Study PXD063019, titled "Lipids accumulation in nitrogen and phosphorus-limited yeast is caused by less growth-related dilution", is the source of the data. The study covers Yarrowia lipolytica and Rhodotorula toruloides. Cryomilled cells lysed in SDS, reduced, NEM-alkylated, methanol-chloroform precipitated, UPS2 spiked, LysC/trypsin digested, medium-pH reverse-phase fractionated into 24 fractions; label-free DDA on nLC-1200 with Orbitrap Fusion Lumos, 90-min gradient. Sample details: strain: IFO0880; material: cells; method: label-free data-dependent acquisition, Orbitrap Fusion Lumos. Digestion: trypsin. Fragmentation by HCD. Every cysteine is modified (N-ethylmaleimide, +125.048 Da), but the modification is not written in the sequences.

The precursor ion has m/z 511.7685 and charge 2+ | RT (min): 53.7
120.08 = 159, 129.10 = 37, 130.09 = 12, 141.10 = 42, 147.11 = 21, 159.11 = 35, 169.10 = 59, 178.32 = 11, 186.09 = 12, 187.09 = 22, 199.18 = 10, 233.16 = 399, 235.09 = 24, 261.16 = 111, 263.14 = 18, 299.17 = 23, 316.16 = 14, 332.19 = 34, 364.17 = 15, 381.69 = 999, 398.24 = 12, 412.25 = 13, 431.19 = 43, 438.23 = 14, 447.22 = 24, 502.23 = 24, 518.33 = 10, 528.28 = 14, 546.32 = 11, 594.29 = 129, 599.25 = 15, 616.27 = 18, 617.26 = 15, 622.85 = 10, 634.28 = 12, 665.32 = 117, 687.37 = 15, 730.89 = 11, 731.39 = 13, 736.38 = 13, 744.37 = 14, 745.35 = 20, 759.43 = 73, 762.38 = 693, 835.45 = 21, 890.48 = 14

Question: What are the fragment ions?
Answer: y1 (147.11) | y3 (332.19) | y4 (447.22) | y5 (594.29) | y6 (665.32) | y7(2+) (381.69) | y8(2+) (438.23) | b2 (261.16) | b7 (762.38) | y1-H2O (129.10) | y1-NH3 (130.09) | y7-NH3 (745.35) | b7-H2O (744.37) | a2 (233.16) | int(PA-CO) (141.10) | int(PA) (169.10) | int(AN) (186.09) | int(PAF) (316.16) | int(PAFD) (431.19) | int(PAFDA) (502.23) | int(PAFDAN) (616.27) | imm(F) (120.08)

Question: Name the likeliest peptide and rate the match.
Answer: FLPAFDANK (99%)

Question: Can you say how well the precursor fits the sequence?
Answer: Compared with the calculated m/z (511.7689), the error amounts to -0.8 ppm.

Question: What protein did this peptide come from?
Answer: non-specific serine/threonine protein kinase (Rt10032_c03g1394, A0A511KAG9, Rhodotorula toruloides), residues 175 to 183; the same sequence is also encoded elsewhere (other genes: 3).

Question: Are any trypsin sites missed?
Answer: The peptide contains none.

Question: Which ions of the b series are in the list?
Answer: b2 and b7.